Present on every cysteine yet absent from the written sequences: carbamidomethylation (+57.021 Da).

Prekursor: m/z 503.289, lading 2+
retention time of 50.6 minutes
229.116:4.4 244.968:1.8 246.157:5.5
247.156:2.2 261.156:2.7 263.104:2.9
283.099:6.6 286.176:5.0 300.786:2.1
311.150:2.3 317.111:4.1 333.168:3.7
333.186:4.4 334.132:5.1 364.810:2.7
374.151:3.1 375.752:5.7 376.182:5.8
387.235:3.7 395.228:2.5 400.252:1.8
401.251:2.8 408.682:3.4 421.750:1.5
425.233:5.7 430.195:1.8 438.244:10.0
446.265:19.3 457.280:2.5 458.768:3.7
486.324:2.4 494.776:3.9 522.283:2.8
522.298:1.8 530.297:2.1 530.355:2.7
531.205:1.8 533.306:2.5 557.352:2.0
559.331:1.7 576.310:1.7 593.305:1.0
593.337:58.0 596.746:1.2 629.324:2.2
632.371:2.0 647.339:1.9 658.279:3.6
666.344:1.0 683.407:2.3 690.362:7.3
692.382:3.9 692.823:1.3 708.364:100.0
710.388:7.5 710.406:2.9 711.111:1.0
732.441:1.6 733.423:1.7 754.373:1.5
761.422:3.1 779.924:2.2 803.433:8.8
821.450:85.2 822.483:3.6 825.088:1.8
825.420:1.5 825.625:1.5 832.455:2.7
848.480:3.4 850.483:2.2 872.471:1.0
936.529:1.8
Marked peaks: {"229.116": "internal LD", "246.157": "y2", "333.186": "y3", "376.182": "internal LDF", "395.228": "b4-H2O", "446.265": "y4", "458.768": "y8-H2O 2+", "494.776": "parent-NH3 2+", "576.310": "y5-NH3", "593.337": "y5", "690.362": "y6-H2O", "708.364": "y6", "803.433": "y7-H2O", "821.450": "y7"}
Proposed sequence: ALLDFLSAR, near certain, 99%
PTMs: none | Elemental formula: C46H76N12O13 | Calculated mass: 1004.5655 Da | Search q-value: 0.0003 | Protein match: Lipid-A-disaccharide synthase (lpxB, A0A0H3C7X4) | Protein positions: 383-391 | Taxon: Caulobacter vibrioides | Termini: one end was not made by the enzyme | Residues whose order the peaks leave open: A1-L2, A8-R9

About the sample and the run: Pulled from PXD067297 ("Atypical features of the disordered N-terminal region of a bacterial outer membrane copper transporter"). This one is from Caulobacter vibrioides NA1000. Sample conditions: strain: NA1000; medium: PYE. The enzyme used for digestion was trypsin. Data acquired on timsTOF Pro.